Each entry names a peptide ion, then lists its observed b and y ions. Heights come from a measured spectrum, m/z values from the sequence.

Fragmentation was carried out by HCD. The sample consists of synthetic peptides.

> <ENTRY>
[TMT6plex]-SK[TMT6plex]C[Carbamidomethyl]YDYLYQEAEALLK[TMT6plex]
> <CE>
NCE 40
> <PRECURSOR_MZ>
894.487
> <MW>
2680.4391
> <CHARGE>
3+
mz	Rel. Int. %	Annotation
317.202	2	b1
376.276	33	y1
417.749	3	b3++
489.360	24	y2
499.281	3	b4++
556.794	100	b5++
602.444	14	y3
638.326	37	b6++
673.481	15	y4
694.868	23	b7++
776.400	8	b8++
802.524	7	y5
840.429	7	b9++
873.561	10	y6
904.950	5	b10++
940.469	2	b11++
997.554	1	b4
1002.603	6	y7
1004.990	1	b12++
1112.581	19	b5
1130.662	2	y8
1275.644	7	b6
1293.725	2	y9
1388.728	5	b7
1551.792	1	b8
END

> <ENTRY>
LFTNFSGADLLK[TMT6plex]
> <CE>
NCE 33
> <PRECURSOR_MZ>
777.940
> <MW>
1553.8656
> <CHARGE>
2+
mz	Rel. Int. %	Annotation
261.160	31	b2
362.207	5	b3
376.276	76	y1
489.360	50	y2
602.444	50	y3
717.471	44	y4
788.508	21	y5
845.529	68	y6
932.561	100	y7
1079.630	34	y8
1294.720	17	y10
END

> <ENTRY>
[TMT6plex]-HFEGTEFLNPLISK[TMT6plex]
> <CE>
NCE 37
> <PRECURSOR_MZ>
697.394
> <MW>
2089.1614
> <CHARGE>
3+
mz	Rel. Int. %	Annotation
322.174	7	b3++
350.684	11	b4++
367.229	22	b1
376.276	28	y1
393.768	10	y5++
401.208	15	b5++
463.308	100	y2
465.730	66	b6++
514.298	12	b2
539.264	28	b7++
576.392	76	y3
595.806	3	b8++
643.340	17	b3
652.827	4	b9++
689.476	19	y4
700.362	8	b4
701.354	5	b10++
786.529	45	y5
801.409	9	b5
900.572	7	y6
930.452	36	b6
1077.520	19	b7
1190.604	6	b8
1304.647	9	b9
END

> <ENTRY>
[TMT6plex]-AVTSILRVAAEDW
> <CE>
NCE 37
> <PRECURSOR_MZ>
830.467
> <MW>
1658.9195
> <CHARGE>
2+
mz	Rel. Int. %	Annotation
205.097	6	y1
301.207	33	b1
320.124	9	y2
400.276	19	b2
485.816	16	b7++
501.323	7	b3
535.350	3	b8++
570.869	7	b9++
588.355	11	b4
606.387	6	b10++
670.909	21	b11++
701.440	20	b5
728.422	100	b12++
814.524	6	b6
846.410	2	y7
959.495	2	y8
1072.579	2	y9
1159.611	3	y10
1260.658	7	y11
1359.727	5	y12
END

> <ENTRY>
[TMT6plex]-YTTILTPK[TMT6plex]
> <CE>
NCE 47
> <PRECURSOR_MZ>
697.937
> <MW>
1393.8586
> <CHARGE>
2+
mz	Rel. Int. %	Annotation
376.276	48	y1
393.234	65	b1
473.328	100	y2
494.281	45	b2
574.376	10	y3
595.329	62	b3
687.460	4	y4
708.413	27	b4
821.497	10	b5
922.545	2	b6
END

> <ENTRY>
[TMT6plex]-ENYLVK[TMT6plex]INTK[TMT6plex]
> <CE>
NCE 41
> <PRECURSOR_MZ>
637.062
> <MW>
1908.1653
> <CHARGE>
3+
mz	Rel. Int. %	Annotation
359.213	58	b1
376.276	53	y1
473.256	64	b2
477.323	38	y2
531.358	21	y5++
580.892	18	y6++
591.366	72	y3
603.368	49	b6++
636.319	94	b3
659.910	10	b7++
704.450	57	y4
716.932	15	b8++
718.966	10	y8++
749.403	100	b4
767.456	7	b9++
775.987	16	y9++
848.472	65	b5
1061.708	15	y5
1160.777	9	y6
1205.729	4	b6
1533.904	3	b9
END

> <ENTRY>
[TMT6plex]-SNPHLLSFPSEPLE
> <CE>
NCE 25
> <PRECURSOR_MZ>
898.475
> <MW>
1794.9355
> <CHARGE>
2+
mz	Rel. Int. %	Annotation
148.060	1	y1
261.145	7	y2
317.202	1	b1
358.197	100	y3
431.245	8	b2
487.240	6	y4
489.782	7	b7++
563.316	8	b8++
611.843	6	b9++
655.359	7	b10++
665.357	10	b4
671.325	85	y6
719.880	98	b11++
768.406	21	b12++
778.441	23	b5
818.393	17	y7
824.948	49	b13++
891.525	32	b6
905.425	8	y8
978.557	18	b7
1018.509	4	y9
1125.625	49	b8
1131.593	2	y10
1309.710	3	b10
1365.705	2	y12
1438.753	24	b11
END

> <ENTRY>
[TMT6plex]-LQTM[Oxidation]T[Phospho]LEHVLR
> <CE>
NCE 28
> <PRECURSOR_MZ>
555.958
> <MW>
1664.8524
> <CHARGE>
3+
mz	Rel. Int. %	Annotation
175.119	32	y1
262.669	77	y4++
288.203	26	y2
327.190	17	y5++
343.254	18	b1
383.732	30	y6++
387.271	35	y3
471.313	33	b2
524.330	100	y4
572.361	46	b3
640.301	10	b8++
653.373	93	y5
689.836	9	b9++
719.396	15	b4
766.457	16	y6
1142.537	6	b7
END

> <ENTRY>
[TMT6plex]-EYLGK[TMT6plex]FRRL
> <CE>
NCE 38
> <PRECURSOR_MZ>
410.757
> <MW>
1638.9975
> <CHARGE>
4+
mz	Rel. Int. %	Annotation
288.203	7	y2
296.190	2	y4++
335.889	4	y6+++
359.213	100	b1
427.938	18	y8+++
503.330	7	y6++
503.642	1	b8+++
522.276	83	b2
525.323	7	b5++
559.872	2	y7++
598.858	3	b6++
635.360	5	b3
641.403	5	y8++
692.382	4	b4
END

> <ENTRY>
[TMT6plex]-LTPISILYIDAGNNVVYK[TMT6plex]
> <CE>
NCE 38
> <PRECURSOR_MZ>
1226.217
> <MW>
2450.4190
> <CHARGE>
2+
mz	Rel. Int. %	Annotation
343.254	84	b1
376.276	65	y1
444.302	100	b2
539.339	83	y2
541.355	3	b3
638.407	47	y3
654.439	28	b4
737.476	12	y4
741.471	49	b5
851.519	12	y5
854.555	38	b6
965.562	5	y6
967.639	41	b7
1022.583	16	y7
1093.620	30	y8
1130.702	22	b8
1208.647	18	y9
1243.786	7	b9
1321.731	9	y10
1358.813	11	b10
1429.850	2	b11
1484.795	9	y11
1486.872	2	b12
1597.879	6	y12
1797.995	2	y14
END

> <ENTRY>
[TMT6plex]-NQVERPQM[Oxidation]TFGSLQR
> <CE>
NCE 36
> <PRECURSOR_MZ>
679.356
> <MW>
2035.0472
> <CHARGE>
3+
mz	Rel. Int. %	Annotation
175.119	100	y1
344.213	22	b1
428.746	44	b5++
472.272	44	b2
560.315	22	y5
571.340	33	b3
700.383	33	b4
707.383	89	y6
767.388	11	b11++
808.431	33	y7
810.904	22	b12++
867.446	11	b13++
END

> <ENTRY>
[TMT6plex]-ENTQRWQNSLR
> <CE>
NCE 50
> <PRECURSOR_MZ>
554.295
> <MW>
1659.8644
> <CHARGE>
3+
mz	Rel. Int. %	Annotation
175.119	100	y1
288.203	12	y2
359.213	57	b1
375.235	13	y3
429.735	17	b5++
473.256	54	b2
480.262	1	y7++
489.278	19	y4
522.775	4	b6++
574.303	20	b3
586.804	6	b7++
617.337	20	y5
643.826	6	b8++
651.837	2	y10++
687.342	1	b9++
702.362	16	b4
803.416	23	y6
END

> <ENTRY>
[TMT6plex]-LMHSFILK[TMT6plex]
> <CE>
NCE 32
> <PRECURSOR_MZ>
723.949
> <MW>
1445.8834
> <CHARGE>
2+
mz	Rel. Int. %	Annotation
343.254	67	b1
376.276	100	y1
474.295	66	b2
489.360	47	y2
602.444	20	y3
611.354	46	b3
698.386	22	b4
749.512	30	y4
836.544	53	y5
958.538	24	b6
973.603	48	y6
1071.622	26	b7
1104.644	37	y7
END

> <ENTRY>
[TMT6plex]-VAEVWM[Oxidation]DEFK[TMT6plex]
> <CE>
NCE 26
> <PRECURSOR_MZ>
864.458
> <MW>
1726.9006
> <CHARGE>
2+
mz	Rel. Int. %	Annotation
329.239	91	b1
376.276	46	y1
400.276	43	b2
523.344	45	y2
529.318	79	b3
628.387	92	b4
652.387	100	y3
767.414	28	y4
814.466	30	b5
914.449	22	y5
961.501	8	b6
1076.528	43	b7
1100.528	38	y6
1199.597	25	y7
1205.571	19	b8
1328.639	12	y8
1352.639	11	b9
1399.677	32	y9
END